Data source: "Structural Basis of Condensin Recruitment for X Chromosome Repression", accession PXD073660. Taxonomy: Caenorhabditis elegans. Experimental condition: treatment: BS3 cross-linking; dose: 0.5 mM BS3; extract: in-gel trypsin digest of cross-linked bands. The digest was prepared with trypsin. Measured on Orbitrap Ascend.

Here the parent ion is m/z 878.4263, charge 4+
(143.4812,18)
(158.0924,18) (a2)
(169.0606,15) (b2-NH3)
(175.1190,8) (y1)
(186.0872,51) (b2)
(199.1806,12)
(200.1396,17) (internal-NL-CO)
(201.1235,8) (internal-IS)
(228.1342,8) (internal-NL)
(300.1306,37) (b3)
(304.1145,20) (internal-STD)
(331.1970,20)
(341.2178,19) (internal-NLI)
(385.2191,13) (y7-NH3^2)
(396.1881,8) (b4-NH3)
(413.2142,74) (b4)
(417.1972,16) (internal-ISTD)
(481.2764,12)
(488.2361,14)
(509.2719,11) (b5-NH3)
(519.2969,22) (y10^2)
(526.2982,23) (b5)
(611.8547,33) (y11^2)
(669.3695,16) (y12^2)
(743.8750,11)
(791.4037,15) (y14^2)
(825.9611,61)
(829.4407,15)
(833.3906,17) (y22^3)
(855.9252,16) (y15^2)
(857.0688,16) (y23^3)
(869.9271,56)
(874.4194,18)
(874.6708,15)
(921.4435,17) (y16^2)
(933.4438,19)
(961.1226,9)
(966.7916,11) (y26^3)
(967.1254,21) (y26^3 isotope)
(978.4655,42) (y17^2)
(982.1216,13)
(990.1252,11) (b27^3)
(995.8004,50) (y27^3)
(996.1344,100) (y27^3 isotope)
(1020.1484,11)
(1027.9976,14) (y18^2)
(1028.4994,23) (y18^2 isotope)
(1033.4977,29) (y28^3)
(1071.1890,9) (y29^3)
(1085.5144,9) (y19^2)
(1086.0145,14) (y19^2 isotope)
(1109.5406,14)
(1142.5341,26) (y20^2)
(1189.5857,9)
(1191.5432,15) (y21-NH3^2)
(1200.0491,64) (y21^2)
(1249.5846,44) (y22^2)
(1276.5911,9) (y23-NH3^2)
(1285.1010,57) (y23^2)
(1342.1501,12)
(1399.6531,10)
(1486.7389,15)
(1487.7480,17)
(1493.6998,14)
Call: NANLISTDIAVDNDVNMEEDDK(cam)PGPSRPATVR - probable, 85%
Mods: carbamidomethylation on K22; Monoisotopic mass: 3509.6693 Da; Matched intensity: 73%; Bonds covered: 20 of 31; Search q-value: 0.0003; Precursor neutral mass: 3509.676 Da